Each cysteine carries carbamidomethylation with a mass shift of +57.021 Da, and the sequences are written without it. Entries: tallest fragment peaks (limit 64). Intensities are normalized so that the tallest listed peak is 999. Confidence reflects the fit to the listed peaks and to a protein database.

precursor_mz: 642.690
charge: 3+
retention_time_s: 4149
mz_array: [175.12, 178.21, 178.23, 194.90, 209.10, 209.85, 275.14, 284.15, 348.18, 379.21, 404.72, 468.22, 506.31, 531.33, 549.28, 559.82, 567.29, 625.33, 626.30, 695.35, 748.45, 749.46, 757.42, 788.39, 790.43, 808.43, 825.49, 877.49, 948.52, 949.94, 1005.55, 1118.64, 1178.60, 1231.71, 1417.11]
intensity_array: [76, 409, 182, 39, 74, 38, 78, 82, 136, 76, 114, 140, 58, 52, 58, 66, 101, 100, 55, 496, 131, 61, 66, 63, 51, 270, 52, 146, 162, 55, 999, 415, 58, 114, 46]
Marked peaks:
175.12  y_1 +R
506.31  y_4 +ALF
748.45  y_5 +K[+114.0429]
877.49  y_6 +E
948.52  y_7 +A
1005.55  y_8 +G
1118.64  y_9 +L
559.82  y_9^2+
1231.71  y_10 +I
209.10  b_2 +HA
468.22  b_5 +AST
567.29  b_6 +V
284.15  b_6^2+
695.35  b_7 +Q
348.18  b_7^2+
808.43  b_8 +I
404.72  b_8^2+
1178.60  b_12
549.28  b_6-H2O
275.14  b_6-H2O^2+
790.43  b_8-H2O
Candidate peptides:
  HAASTVQILGAEK[+114.0429]ALFR, 0.99
PTMs: a diglycine remnant of ubiquitin on K13; Explained intensity: 75%; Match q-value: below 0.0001; Measured neutral mass: 1925.048 Da

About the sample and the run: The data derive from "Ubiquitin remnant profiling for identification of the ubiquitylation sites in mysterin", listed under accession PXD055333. The sample material stems from Homo sapiens. The sample: strain: HEK293T; material: cells; genotype: mysterin wild type overexpression; extract: K-ε-GG ubiquitin remnant peptide enrichment. Digestion was done with trypsin. Instrument: Orbitrap Fusion Lumos, HCD.